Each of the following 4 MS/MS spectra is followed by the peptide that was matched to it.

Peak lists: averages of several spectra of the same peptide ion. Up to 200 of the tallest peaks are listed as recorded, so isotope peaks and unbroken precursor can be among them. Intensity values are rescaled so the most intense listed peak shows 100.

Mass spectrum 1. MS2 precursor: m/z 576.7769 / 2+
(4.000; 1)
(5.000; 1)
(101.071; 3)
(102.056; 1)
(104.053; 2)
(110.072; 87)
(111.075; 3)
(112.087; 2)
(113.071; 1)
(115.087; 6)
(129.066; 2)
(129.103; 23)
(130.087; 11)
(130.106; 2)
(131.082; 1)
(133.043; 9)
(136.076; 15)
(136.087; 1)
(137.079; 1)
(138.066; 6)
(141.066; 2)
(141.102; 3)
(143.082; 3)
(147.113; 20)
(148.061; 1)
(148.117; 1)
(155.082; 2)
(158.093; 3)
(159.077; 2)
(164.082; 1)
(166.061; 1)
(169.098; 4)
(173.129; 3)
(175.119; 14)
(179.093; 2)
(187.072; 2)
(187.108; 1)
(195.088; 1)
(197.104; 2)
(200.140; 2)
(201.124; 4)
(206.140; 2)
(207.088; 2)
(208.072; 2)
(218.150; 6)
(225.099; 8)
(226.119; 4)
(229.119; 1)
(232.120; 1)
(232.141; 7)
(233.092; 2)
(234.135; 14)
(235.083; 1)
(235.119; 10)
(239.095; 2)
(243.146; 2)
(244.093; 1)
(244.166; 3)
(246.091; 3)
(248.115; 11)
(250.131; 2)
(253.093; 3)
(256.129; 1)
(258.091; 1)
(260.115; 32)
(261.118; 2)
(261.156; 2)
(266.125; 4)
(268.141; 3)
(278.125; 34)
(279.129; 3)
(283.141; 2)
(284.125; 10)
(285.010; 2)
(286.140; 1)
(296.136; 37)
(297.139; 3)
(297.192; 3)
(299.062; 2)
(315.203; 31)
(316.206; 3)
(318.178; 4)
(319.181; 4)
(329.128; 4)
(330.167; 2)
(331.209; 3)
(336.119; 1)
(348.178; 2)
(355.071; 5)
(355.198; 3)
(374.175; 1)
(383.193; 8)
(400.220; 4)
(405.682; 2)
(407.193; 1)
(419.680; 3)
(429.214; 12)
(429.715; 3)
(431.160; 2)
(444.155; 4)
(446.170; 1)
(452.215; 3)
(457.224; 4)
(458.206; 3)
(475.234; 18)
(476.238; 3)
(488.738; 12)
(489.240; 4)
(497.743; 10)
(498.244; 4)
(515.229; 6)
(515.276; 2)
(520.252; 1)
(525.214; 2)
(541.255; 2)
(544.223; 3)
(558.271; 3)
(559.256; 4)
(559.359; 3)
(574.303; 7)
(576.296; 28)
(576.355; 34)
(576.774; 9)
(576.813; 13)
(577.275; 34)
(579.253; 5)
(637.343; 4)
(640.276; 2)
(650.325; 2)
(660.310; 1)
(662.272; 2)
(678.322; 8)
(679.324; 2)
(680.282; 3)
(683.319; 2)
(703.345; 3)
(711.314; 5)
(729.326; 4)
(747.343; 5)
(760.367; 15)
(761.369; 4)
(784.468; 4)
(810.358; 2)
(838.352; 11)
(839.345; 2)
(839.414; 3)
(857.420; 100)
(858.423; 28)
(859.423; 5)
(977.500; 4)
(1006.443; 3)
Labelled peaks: 147.113: y1+, 218.150: y2+, 315.203: y3+, 475.234: y4+, 574.303: y5+, 703.345: y6+, 760.367: y7+, 857.420: y8+, 429.214: y8++, 497.743: y9++, 541.255: y10++, 159.077: b2+, 296.136: b3+, 579.253: b6+, 678.322: b7+, 838.352: b8+, 419.680: b8++, 1006.443: b10+, 129.103: y1-H2O+, 130.087: y1-NH3+, 200.140: y2-H2O+, 201.124: y2-NH3+, 297.192: y3-H2O+, 457.224: y4-H2O+, 458.206: y4-NH3+, 839.414: y8-H2O+, 488.738: y9-H2O++, 141.066: b2-H2O+, 278.125: b3-H2O+, 660.310: b7-H2O+, 131.082: a2+, 268.141: a3+, 650.325: a7+, 810.358: a8+, 576.774: p++, 141.102: int. PA-CO, 155.082: int. PG, 169.098: int. PA, 187.072: int. GE, 197.104: int. SH-CO, 207.088: int. SH-H2O, 225.099: int. SH, 229.119: int. EV, 235.119: int. HP, 258.091: int. C(cam)P, 284.125: int. PGE, 286.140: int. GEV, 329.128: int. C(cam)PA, 383.193: int. PGEV, 446.170: int. GEVC(cam), 640.276: int. PGEVC(cam)P, 102.056: immonium E, 110.072: immonium H, 133.043: immonium C(cam), 111.075: immonium H M+1, 130.106: y1-H2O+ M+1, 148.117: y1+ M+1, 279.129: b3-H2O+ M+1, 297.139: b3+ M+1, 316.206: y3+ M+1, 429.715: y8++ M+1, 476.238: y4+ M+1, 489.240: y9-H2O++ M+1, 498.244: y9++ M+1, 679.324: b7+ M+1, 761.369: y7+ M+1, 839.345: b8+ M+1, 858.423: y8+ M+1, 859.423: y8+ M+2
Likeliest peptide: ASHPGEVC(cam)PAK (confidence 99%)

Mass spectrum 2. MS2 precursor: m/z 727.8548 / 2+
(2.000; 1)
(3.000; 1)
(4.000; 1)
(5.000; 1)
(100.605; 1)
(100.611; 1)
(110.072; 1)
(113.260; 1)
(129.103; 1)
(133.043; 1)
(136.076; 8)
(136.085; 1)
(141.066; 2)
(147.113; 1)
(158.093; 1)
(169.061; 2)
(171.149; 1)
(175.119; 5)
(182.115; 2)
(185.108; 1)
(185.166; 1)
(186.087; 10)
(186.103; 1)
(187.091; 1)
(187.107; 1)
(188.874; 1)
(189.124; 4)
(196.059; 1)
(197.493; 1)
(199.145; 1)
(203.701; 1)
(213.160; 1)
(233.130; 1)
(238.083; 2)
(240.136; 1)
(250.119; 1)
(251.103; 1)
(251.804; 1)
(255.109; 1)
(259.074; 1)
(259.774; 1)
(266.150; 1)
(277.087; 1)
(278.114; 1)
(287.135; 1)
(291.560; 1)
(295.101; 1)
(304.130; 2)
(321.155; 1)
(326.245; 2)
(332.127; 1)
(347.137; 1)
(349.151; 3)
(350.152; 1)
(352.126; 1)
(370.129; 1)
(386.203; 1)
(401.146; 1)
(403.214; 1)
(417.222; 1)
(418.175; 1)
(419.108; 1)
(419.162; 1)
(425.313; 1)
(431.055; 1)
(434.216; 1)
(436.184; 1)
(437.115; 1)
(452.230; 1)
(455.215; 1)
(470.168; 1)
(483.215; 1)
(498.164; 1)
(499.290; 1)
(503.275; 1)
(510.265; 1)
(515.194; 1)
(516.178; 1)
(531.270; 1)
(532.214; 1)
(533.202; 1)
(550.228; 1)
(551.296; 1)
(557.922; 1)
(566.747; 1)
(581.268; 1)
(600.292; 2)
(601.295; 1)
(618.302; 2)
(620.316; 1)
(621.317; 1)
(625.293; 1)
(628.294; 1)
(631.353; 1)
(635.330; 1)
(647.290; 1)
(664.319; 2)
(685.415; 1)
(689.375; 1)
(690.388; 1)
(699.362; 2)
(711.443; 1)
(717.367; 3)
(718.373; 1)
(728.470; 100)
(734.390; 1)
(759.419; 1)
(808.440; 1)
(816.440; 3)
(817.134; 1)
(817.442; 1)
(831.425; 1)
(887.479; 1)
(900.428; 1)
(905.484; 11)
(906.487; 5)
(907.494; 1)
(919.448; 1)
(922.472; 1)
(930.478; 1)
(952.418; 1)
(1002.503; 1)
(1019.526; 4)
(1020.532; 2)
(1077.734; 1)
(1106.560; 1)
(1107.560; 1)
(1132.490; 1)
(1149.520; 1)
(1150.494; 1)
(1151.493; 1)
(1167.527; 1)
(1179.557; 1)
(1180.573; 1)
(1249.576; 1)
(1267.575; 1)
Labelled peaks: 189.124: y2+, 503.275: y6+, 808.440: y9+, 905.484: y10+, 1019.526: y11+, 510.265: y11++, 1106.560: y12+, 635.330: y13++, 186.087: b2+, 349.151: b3+, 436.184: b4+, 550.228: b5+, 647.290: b6+, 952.418: b9+, 1167.527: b12+, 887.479: y10-H2O+, 1002.503: y11-NH3+, 169.061: b2-NH3+, 332.127: b3-NH3+, 418.175: b4-H2O+, 419.162: b4-NH3+, 532.214: b5-H2O+, 533.202: b5-NH3+, 1149.520: b12-H2O+, 1150.494: b12-NH3+, 1249.576: b13-NH3+, 625.293: b13-NH3++, 158.093: a2+, 321.155: a3+, 171.149: int. VV-CO, 187.107: int. SV, 199.145: int. VV, 250.119: int. NY-CO, 251.103: int. YS, 266.150: int. PPA, 278.114: int. NY, 403.214: int. PPAH, 434.216: int. PAHGA, 531.270: int. PPAHGA, 110.072: immonium H, 136.076: immonium Y, 187.091: b2+ M+1, 350.152: b3+ M+1, 906.487: y10+ M+1, 907.494: y10+ M+2, 1020.532: y11+ M+1, 1107.560: y12+ M+1, 1151.493: b12-NH3+ M+1
Likeliest peptide: ANYSNPPAHGASVVA (confidence 99%)

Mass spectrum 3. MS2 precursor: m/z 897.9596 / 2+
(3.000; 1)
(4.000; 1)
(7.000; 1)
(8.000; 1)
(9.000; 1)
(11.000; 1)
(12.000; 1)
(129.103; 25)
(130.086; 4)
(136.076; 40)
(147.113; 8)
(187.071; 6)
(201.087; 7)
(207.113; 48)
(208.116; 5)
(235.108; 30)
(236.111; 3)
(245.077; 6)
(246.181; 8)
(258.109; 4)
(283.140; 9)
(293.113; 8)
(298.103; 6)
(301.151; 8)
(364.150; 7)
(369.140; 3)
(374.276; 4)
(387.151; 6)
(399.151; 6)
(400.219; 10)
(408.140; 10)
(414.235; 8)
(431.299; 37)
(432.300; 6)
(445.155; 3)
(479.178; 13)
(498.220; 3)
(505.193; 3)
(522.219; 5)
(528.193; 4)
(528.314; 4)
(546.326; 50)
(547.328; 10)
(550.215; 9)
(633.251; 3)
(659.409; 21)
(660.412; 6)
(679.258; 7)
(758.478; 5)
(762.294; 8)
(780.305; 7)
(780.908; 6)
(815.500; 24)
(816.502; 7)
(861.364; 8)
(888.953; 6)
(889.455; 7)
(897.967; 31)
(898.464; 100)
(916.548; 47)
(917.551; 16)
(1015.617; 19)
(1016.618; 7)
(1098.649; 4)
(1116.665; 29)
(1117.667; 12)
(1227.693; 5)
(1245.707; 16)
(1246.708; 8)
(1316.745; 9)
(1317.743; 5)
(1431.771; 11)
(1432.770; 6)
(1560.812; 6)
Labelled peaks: 147.113: y1+, 246.181: y2+, 374.276: y3+, 431.299: y4+, 546.326: y5+, 659.409: y6+, 758.478: y7+, 815.500: y8+, 916.548: y9+, 1015.617: y10+, 1116.665: y11+, 1245.707: y12+, 1316.745: y13+, 1431.771: y14+, 1560.812: y15+, 780.908: y15++, 235.108: b2+, 364.150: b3+, 479.178: b4+, 550.215: b5+, 679.258: b6+, 780.305: b7+, 129.103: y1-H2O+, 130.086: y1-NH3+, 1098.649: y11-H2O+, 1227.693: y12-H2O+, 762.294: b7-H2O+, 861.364: b8-H2O+, 207.113: a2+, 522.219: a5+, 888.953: p-H2O++, 897.967: p++, 187.071: int. DA, 201.087: int. AE, 245.077: int. ED, 293.113: int. YE, 301.151: int. N(deam)GK, 400.219: int. N(deam)GKV, 408.140: int. YED, 414.235: int. IN(deam)GK, 445.155: int. EDAE, 136.076: immonium Y, 208.116: a2+ M+1, 236.111: b2+ M+1, 432.300: y4+ M+1, 547.328: y5+ M+1, 660.412: y6+ M+1, 816.502: y8+ M+1, 889.455: p-H2O++ M+1, 917.551: y9+ M+1, 1016.618: y10+ M+1, 1117.667: y11+ M+1, 1246.708: y12+ M+1, 1317.743: y13+ M+1, 1432.770: y14+ M+1
Likeliest peptide: AYEDAETVTGVIN(deam)GKVK (confidence 99%)

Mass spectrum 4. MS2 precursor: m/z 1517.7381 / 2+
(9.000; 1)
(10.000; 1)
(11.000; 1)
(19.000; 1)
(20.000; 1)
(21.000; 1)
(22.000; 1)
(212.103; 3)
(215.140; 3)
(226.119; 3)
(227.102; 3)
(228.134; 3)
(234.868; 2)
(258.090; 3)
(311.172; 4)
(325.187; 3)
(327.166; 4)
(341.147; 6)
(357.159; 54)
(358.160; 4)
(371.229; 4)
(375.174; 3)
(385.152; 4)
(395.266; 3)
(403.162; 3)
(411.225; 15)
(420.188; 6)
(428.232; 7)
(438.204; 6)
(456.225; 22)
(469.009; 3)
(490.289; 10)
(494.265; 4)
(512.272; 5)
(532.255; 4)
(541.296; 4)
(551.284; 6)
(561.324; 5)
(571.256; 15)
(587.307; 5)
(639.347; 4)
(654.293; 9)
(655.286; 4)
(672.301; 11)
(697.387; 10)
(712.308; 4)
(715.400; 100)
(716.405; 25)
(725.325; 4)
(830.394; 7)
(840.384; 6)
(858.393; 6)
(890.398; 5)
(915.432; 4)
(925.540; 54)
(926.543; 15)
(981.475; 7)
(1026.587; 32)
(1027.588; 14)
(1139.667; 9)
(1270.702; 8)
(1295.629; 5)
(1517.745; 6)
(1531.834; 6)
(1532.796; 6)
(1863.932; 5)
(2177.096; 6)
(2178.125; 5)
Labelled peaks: 490.289: y4+, 561.324: y5+, 715.400: y7+, 925.540: y9+, 1026.587: y10+, 1139.667: y11+, 1270.702: y12+, 1531.834: y15+, 2177.096: y20+, 258.090: b2+, 357.159: b3+, 456.225: b4+, 571.256: b5+, 672.301: b6+, 858.393: b7+, 371.229: y3-H2O+, 697.387: y7-H2O+, 654.293: b6-H2O+, 840.384: b7-H2O+, 428.232: a4+, 830.394: a7+, 1517.745: p++, 215.140: int. IT, 226.119: int. PGA, 327.166: int. PGAT, 385.152: int. DTW-H2O, 403.162: int. DTW, 411.225: int. PVVD, 512.272: int. PVVDT, 358.160: b3+ M+1, 655.286: b6-H2O+ M+1, 716.405: y7+ M+1, 926.543: y9+ M+1, 1027.588: y10+ M+1, 2178.125: y20+ M+1
Likeliest peptide: C(cam)PVVDTWWQTETGGFMITPLPGATELK (confidence 99%)

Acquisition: The sample was prepared from Escherichia coli. The method of fragmentation was HCD.